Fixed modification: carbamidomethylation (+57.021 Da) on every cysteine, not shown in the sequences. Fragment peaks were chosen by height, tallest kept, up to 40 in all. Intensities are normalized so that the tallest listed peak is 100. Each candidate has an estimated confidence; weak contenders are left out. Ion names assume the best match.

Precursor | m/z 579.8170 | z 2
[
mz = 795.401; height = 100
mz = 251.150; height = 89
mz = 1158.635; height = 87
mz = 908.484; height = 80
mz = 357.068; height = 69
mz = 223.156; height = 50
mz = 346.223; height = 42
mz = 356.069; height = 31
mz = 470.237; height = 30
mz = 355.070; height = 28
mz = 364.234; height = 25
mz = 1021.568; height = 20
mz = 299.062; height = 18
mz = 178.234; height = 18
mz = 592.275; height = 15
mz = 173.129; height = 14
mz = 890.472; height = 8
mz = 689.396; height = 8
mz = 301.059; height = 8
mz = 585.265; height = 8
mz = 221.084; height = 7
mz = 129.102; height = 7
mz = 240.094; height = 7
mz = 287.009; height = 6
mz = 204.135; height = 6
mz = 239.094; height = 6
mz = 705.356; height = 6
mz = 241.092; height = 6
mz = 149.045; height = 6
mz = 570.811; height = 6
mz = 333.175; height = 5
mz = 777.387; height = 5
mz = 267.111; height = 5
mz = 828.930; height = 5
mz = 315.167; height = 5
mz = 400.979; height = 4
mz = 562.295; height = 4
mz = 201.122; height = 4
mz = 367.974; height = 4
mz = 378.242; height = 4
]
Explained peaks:
mz,ion
204.14,y2 +GK
333.18,y3 +E
470.24,y4 +H
585.27,y5 +D
795.40,y7 +PI
908.48,y8 +L
1021.57,y9 +L
251.15,b2 +HL
364.23,b3 +L
689.40,b6 +PID
129.10,y1-H2O
315.17,y3-H2O
777.39,y7-H2O
890.47,y8-H2O
346.22,b3-H2O
223.16,a2
570.81,precursor-H2O 2+
267.11,int. HE
592.28,int. PIDHE
Peptide: HLLPIDHEGK
Match probability: 0.99
Mods: none
Elemental formula: C52H83N15O15
Calculated monoisotopic mass: 1157.6193 Da
Explained intensity: 60%
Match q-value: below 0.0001
Observed mass: 1157.619 Da
Stretches of unproven order: P4-I5, G9-K10

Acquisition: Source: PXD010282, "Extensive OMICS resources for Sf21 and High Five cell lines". Organisms in this study: Spodoptera frugiperda and Trichoplusia ni. Experimental condition: strain: High Five; material: cells; extract: tryptic peptides, high pH reversed-phase prefractionated; method: MaxQuant Andromeda peak list, HCD FTMS. Cleaved with trypsin. The peak lists were processed by MaxQuant, which moves fragments of known charge to their 1+ m/z.